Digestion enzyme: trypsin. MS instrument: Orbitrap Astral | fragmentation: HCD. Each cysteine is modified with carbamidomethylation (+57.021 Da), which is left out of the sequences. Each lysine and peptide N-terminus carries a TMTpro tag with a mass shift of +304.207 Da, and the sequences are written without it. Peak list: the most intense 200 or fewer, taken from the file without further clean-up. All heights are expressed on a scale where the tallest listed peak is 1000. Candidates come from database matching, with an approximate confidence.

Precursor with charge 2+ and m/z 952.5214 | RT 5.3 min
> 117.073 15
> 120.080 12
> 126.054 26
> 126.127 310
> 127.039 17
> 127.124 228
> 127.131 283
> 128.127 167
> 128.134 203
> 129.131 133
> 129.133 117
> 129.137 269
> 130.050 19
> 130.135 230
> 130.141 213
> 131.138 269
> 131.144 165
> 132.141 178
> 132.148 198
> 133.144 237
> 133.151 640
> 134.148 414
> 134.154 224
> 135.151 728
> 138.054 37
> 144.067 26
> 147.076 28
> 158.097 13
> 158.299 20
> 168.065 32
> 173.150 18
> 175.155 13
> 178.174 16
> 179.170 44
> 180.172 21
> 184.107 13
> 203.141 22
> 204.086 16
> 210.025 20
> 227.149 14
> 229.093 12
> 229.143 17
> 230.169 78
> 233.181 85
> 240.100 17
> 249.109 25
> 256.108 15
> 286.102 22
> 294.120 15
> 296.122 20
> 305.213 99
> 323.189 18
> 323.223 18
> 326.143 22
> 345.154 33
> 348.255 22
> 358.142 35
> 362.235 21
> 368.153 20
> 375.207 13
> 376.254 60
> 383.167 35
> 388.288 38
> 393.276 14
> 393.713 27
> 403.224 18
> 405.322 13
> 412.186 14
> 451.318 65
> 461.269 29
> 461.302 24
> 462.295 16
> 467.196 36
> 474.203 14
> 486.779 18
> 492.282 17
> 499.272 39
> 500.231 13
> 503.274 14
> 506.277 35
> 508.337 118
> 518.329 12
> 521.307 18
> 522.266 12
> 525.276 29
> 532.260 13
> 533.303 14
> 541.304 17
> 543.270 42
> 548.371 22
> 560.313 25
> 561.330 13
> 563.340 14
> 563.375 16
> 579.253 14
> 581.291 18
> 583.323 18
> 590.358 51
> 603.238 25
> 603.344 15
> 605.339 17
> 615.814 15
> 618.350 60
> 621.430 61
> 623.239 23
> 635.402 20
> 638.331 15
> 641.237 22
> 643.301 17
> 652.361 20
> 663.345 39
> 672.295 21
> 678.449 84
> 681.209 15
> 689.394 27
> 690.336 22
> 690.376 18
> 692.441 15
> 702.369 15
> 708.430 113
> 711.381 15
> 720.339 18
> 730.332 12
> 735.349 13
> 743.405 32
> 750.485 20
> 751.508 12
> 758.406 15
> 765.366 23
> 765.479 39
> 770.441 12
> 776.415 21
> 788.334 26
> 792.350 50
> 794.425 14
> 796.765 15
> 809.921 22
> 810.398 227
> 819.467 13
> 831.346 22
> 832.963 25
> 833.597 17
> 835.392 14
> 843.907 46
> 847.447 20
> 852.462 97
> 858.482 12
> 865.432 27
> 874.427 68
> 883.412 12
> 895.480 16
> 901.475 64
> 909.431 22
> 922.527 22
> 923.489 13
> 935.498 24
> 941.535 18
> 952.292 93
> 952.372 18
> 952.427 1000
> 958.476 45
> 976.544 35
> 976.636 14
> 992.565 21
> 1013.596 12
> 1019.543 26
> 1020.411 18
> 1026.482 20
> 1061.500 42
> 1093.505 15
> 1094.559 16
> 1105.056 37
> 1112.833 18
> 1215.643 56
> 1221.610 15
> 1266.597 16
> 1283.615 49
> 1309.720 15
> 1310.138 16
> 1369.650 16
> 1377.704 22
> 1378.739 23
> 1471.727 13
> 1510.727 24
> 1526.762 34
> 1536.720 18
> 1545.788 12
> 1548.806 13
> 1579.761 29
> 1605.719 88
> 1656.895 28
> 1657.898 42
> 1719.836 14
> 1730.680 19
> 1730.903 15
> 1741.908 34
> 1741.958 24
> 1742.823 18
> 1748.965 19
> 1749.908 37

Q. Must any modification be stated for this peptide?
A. Modifications to report: none.

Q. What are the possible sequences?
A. ANQASDTFSGIGK
Confidence in the match: confident

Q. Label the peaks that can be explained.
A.
120.08,immonium F
126.13,tag reporter
127.12,tag reporter
127.13,tag reporter
128.13,tag reporter
128.13,tag reporter
129.13,tag reporter
129.13,tag reporter
129.14,tag reporter
130.14,tag reporter
130.14,tag reporter
131.14,tag reporter
131.14,tag reporter
132.14,tag reporter
132.15,tag reporter
133.14,tag reporter
133.15,tag reporter
134.15,tag reporter
134.15,tag reporter
135.15,tag reporter
305.21,tag ion
348.26,a1
376.25,b1
451.32,y1
462.30,a2
508.34,y2
590.36,a3
618.35,b3
621.43,y3
678.45,y4
689.39,b4
758.41,b5-18
765.48,y5
776.42,b5
874.43,b6-17
1013.60,y7
1215.64,y9
1266.60,b10-17
1283.62,b10

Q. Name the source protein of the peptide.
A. Adipogenesis regulatory factor (ADIRF, Q15847), residues 58 to 70.

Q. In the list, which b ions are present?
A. b1, b3, b4, b5 and b10.

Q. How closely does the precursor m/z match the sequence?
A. The m/z should be 952.5221 in theory, so the error is -0.7 ppm.